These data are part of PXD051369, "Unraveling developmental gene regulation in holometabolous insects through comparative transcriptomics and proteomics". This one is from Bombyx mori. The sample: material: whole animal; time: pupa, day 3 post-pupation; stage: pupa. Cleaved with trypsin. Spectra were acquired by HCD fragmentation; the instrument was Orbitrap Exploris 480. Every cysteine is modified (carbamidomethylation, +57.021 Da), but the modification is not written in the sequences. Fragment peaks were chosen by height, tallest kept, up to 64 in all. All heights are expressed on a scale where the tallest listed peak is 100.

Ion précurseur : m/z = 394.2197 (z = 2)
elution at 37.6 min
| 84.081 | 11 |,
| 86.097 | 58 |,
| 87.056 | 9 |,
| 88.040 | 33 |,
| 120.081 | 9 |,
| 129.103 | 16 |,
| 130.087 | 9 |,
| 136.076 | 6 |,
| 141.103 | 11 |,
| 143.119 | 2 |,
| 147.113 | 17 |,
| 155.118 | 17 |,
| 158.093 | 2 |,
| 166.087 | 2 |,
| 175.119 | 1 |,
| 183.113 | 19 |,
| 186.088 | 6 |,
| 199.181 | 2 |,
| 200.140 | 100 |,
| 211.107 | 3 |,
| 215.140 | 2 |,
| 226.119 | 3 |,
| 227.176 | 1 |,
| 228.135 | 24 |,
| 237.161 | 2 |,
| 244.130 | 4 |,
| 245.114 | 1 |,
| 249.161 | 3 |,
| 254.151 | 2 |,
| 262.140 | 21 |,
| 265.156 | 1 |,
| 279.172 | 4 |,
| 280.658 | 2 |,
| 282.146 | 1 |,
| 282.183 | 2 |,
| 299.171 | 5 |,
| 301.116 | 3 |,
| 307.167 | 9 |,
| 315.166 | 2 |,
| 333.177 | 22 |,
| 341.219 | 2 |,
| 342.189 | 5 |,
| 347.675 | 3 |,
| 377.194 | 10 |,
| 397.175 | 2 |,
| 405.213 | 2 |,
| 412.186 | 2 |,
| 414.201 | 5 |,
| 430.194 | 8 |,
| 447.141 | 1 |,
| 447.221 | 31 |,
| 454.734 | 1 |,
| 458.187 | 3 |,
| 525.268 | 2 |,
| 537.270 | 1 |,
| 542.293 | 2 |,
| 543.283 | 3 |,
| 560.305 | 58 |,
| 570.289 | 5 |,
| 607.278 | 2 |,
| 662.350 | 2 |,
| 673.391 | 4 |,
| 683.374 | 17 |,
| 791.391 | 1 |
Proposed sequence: NILNADK [99%]
Mods: none
Formula: C33H58N10O12
Explained intensity: 75%
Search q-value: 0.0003
Measured neutral mass: 786.425 Da
Order not shown by the fragments: none
Peak assignments:
200.140,a2+
560.305,y5+
86.097,L/I immonium
88.040,D immonium
447.221,y4+
228.135,b2+
333.177,y3+
262.140,y2+
147.113,y1+
129.103,y1-H2O+
84.081,K-NH3 immonium
87.056,a1+
130.087,y1-NH3+
430.194,y4-NH3+
186.088,internal-NA
414.201,internal-LNAD
299.171,internal-LNA
673.391,y6+
244.130,y2-H2O+
301.116,internal-NAD
543.283,y5-NH3+
211.107,b2-NH3+
341.219,b3+
199.181,internal-IL-CO
280.658,y5++
158.093,internal-NA-CO
315.166,y3-H2O+
542.293,y5-H2O+
245.114,y2-NH3+
227.176,internal-IL